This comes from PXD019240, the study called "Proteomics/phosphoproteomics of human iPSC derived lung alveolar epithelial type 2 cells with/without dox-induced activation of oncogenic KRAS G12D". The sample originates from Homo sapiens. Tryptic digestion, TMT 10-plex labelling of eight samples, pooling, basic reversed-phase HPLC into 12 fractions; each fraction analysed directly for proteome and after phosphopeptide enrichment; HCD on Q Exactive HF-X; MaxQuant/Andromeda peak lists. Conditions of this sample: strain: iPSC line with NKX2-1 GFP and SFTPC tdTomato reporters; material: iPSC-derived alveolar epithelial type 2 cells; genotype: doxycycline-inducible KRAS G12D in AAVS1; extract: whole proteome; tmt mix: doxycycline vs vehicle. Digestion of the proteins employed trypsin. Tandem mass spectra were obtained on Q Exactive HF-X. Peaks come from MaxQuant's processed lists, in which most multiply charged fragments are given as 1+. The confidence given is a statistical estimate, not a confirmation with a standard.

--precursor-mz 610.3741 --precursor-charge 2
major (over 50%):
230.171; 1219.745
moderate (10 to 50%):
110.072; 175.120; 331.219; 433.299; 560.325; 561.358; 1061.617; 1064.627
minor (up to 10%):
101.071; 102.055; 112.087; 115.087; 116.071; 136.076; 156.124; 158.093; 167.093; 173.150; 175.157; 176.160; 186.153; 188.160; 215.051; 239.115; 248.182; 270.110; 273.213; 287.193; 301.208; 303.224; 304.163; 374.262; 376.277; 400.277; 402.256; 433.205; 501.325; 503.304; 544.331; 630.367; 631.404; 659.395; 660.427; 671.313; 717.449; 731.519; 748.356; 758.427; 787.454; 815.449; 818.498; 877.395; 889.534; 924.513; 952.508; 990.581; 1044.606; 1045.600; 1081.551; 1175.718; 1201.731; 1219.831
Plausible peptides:
#1 (+229.16)-TATGVQGK(+229.16) 0.99
Modified residues: a TMT 6/10/11-plex tag on the N-terminus and a TMT 6/10/11-plex tag on K8; Matched intensity: 50%; Bond coverage: 7 of 7; Organism: Homo sapiens; Residues the ladder does not order: none
Fragment matches: y1 at 376.277, y2 at 433.299, y3 at 561.358, y4 at 660.427, y5 at 717.449, y6 at 818.498, y7 at 889.534, b1 at 331.219, b2 at 402.256, b3 at 503.304, b4 at 560.325, b5 at 659.395, b6 at 787.454, y3-NH3 at 544.331, a1 at 303.224, a2 at 374.262, a5 at 631.404, p at 1219.745, imm. Q at 101.071, tag ion at 230.171